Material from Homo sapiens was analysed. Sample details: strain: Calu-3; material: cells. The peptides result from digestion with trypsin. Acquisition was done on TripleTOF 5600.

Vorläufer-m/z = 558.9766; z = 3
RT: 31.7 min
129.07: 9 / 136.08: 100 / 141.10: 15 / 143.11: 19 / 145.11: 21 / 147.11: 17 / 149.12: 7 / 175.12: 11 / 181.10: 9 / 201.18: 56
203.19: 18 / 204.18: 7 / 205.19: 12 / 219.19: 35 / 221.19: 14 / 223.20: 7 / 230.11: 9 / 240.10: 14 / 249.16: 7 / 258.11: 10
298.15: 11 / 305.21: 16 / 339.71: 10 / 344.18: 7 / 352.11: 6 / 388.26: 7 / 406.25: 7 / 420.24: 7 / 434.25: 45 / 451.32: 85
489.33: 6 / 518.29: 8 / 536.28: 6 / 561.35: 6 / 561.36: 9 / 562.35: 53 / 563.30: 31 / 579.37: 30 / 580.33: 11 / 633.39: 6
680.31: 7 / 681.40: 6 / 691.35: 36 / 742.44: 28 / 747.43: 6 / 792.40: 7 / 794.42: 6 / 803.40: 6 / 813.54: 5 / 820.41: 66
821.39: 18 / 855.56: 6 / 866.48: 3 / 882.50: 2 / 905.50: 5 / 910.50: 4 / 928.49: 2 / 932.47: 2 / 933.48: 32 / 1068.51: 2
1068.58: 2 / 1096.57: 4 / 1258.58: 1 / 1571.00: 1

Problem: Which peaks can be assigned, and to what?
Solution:
mz,ion
451.32,y1 +K(itraq8)
579.37,y2 +Q
742.44,y3 +Y
434.25,b1 +(itraq8)-E
563.30,b2 +E
691.35,b3 +Q
820.41,b4 +E
933.48,b5 +L
561.36,y2-H2O
562.35,y2-NH3
406.25,a1
792.40,a4
230.11,int(EQ-CO)
240.10,int(EQ-H2O)
258.11,int(EQ)
136.08,imm(Y)
305.21,tag ion

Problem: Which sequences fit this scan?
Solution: (itraq8)-EEQELYQK(itraq8)
Assignment confidence: confident

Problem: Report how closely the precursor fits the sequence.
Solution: The expected m/z is 558.9768, making the error -0.4 ppm.

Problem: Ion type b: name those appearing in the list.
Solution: b1, b2, b3, b4 and b5.

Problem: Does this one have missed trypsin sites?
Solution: Missed cleavages: none.

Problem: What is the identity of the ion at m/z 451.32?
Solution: m/z 451.32 represents y1, namely the last residue (K), charge 1+.